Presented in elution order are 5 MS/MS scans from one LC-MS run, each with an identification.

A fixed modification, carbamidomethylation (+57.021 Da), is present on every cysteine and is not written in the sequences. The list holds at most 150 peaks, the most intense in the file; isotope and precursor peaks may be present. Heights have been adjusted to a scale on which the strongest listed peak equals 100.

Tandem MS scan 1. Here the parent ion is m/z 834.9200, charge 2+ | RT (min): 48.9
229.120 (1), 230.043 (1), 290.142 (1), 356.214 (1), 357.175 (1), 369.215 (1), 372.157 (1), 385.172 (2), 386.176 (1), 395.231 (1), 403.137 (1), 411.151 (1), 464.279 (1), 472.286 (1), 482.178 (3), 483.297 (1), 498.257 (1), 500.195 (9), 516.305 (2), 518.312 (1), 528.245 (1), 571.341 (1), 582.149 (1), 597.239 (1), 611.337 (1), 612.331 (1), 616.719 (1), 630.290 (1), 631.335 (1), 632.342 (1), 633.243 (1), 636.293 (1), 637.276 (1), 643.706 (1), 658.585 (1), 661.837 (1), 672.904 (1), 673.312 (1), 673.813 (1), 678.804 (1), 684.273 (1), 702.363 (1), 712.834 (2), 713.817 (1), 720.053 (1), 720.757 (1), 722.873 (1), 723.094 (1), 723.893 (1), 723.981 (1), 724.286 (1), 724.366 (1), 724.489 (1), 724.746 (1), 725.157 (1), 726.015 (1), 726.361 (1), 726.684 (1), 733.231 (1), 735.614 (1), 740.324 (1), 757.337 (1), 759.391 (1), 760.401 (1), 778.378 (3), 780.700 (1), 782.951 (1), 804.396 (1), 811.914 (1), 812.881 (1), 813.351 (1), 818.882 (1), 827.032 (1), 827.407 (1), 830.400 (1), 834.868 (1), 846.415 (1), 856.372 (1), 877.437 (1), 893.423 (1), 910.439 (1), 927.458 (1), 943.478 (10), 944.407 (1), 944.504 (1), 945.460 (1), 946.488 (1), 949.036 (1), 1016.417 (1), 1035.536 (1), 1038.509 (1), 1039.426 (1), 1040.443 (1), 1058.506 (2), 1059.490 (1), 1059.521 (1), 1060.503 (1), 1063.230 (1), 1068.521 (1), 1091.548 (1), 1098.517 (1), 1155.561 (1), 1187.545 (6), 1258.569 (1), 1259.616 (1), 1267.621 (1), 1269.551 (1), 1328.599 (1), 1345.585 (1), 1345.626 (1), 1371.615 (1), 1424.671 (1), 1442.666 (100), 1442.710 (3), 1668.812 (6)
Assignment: IIPSAEDPSQDIVER
Assignment confidence: high, 99%
Peak identities: y4 516.305, y5 631.335, y6 759.391, y8 943.478, y9 1058.506, y10 1187.545, y12^2 673.312, y13 1442.666, y14^2 778.378, b6 611.337, b7 726.361, b9 910.439, b10 1038.509, y13-18^2 712.834, b5-18 464.279, internal QDI 357.175, internal PSAE 385.172, internal PSAED 500.195, internal PSAE isotope 386.176, y12^2 isotope 673.813

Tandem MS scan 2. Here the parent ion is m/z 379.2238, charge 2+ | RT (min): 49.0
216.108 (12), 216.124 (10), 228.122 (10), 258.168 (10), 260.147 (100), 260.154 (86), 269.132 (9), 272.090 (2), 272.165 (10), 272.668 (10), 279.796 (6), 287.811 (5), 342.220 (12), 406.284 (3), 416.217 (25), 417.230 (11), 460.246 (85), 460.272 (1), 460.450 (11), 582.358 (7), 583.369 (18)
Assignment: GRKPGSR
Assignment confidence: fairly high, 85%
Peak identities: y4 416.217, y5^2 272.668, b3 342.220

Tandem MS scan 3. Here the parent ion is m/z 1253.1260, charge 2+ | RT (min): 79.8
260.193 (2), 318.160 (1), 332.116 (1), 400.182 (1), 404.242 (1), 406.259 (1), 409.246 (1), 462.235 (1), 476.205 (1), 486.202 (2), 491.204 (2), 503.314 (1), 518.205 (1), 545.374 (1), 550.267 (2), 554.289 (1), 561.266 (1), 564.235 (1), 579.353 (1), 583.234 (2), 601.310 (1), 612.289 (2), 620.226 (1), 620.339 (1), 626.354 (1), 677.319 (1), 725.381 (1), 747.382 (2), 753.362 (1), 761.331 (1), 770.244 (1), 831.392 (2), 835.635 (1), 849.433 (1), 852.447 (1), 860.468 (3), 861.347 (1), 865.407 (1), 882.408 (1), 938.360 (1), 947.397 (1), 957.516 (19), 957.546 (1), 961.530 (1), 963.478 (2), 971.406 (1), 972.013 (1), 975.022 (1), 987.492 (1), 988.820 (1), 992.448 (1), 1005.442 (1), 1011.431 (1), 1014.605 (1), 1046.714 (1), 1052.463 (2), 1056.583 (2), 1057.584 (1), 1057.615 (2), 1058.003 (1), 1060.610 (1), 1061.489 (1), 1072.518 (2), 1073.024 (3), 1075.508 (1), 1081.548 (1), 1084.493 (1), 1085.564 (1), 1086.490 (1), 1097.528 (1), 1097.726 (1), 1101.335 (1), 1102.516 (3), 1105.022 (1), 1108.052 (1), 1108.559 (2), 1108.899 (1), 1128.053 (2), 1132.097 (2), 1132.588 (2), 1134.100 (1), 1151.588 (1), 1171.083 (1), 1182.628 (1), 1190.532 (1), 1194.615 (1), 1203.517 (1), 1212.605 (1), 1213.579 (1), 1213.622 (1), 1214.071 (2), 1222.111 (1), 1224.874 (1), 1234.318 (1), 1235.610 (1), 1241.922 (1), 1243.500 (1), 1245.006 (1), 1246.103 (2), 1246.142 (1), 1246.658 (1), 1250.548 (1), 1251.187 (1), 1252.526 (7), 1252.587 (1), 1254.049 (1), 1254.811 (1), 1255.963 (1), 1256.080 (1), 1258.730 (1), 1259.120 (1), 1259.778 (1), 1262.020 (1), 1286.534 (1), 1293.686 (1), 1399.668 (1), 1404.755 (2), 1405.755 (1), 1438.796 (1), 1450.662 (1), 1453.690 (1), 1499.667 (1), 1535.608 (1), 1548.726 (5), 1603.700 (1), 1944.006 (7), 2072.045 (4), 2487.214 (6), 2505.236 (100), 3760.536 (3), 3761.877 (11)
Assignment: GYAAAEPTANGVSM[+15.9949]LVPIEDVGSLK
Assignment confidence: fairly high, 90%
Peak identities: y2 260.193, y4 404.242, y5 503.314, y7 747.382, y8 860.468, y9 957.516, y10 1056.583, y19^2 972.013, y20 2072.045, b8 761.331, b12 1102.516, b16 1548.726, y6-17 601.310, y14-64 1438.796, y19-17^2 963.478, b12-18 1084.493, prec 2505.236, y10 isotope 1057.584

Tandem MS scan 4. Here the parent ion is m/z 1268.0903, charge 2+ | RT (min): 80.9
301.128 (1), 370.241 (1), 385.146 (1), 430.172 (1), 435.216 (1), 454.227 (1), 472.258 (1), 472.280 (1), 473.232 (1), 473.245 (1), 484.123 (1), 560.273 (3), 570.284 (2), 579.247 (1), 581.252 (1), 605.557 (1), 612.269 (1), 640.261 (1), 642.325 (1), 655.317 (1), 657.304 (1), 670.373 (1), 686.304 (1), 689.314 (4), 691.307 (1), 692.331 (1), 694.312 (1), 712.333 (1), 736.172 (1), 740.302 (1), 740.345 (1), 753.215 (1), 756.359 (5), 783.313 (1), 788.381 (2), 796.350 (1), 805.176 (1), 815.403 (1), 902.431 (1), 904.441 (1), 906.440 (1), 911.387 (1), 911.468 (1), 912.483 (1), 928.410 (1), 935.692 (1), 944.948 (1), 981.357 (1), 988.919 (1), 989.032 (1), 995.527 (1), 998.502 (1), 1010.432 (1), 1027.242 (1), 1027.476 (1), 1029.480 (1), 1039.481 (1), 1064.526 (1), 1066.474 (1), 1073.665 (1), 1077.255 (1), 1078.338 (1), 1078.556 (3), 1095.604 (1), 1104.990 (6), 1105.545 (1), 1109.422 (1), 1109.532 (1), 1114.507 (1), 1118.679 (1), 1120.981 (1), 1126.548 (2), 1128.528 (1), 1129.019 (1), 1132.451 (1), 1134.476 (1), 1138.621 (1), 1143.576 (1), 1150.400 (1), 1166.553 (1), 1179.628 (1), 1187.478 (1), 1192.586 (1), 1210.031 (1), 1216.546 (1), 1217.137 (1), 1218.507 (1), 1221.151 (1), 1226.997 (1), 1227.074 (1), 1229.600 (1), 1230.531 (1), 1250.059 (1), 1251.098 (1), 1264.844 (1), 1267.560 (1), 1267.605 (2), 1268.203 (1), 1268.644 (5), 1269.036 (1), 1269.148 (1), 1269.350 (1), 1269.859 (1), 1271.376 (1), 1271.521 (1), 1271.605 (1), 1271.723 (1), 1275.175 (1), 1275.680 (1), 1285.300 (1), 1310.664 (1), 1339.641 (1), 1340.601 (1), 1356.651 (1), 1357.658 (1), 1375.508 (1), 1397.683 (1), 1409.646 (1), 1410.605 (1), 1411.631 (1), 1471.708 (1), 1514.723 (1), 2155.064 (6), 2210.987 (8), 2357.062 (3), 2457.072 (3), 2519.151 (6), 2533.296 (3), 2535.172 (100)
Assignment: WNELNVGDVVMVNYNVESPSNR
Assignment confidence: fairly high, 90%
Peak identities: y4 473.245, y5 560.273, y6 689.314, y7 788.381, y8 902.431, b2 301.128, b3 430.172, b6 756.359, b8 928.410, b9 1027.476, b10 1126.548, b12 1356.651, b5-17 640.261, b7-17 796.350, b8-17 911.387, prec 2535.172

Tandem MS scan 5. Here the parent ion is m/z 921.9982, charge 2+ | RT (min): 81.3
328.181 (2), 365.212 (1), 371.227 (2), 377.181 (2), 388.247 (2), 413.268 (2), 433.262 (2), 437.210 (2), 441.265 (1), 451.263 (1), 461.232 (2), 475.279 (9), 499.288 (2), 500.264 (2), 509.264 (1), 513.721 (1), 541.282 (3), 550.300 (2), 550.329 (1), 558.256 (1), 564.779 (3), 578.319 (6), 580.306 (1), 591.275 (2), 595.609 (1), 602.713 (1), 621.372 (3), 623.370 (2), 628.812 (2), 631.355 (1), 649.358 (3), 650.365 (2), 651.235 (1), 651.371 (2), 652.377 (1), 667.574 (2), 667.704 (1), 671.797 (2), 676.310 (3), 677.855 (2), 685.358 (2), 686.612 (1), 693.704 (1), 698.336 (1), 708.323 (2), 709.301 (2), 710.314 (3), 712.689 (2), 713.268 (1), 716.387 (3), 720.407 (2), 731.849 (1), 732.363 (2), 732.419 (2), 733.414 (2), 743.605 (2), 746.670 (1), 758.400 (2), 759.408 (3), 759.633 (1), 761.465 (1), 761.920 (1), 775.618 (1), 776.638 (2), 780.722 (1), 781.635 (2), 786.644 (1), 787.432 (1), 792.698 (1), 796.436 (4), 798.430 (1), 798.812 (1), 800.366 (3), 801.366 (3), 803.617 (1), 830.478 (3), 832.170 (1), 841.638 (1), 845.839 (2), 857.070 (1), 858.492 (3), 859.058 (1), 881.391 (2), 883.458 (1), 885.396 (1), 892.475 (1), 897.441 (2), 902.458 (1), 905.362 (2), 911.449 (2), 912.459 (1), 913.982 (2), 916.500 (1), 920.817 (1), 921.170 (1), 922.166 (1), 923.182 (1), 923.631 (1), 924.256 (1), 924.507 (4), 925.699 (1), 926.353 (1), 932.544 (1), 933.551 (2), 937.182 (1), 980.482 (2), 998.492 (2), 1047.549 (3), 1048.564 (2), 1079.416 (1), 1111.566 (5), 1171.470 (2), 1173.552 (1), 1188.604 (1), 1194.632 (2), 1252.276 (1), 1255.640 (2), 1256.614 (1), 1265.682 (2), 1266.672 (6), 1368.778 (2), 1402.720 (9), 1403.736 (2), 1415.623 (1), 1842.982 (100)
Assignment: VLDLHAFDSLSGISLQK
Assignment confidence: high, 99%
Peak identities: y3 388.247, y4 475.279, y7 732.419, y9 932.544, y10 1047.549, y11 1194.632, y12 1265.682, y13 1402.720, y14^2 758.400, b3 328.181, b4 441.265, b5 578.319, b6 649.358, b7 796.436, b8 911.449, b9 998.492, b10 1111.566, b12 1255.640, y3-17 371.227, b6-18 631.355, b9-18 980.482, a5 550.329, a8 883.458, prec 1842.982, b6 isotope 650.365, b6 2nd isotope 651.371, b6 3rd isotope 652.377, b8 isotope 912.459, y9 isotope 933.551

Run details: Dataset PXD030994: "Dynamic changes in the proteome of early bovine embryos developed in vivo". The sample was prepared from Bos taurus. Recorded for this sample: strain: Holstein (donor dams); material: pooled embryos; setting: developed in vivo; time: 8-12 cell stage. Peptides were produced with trypsin as the protease. Instrument: timsTOF Pro.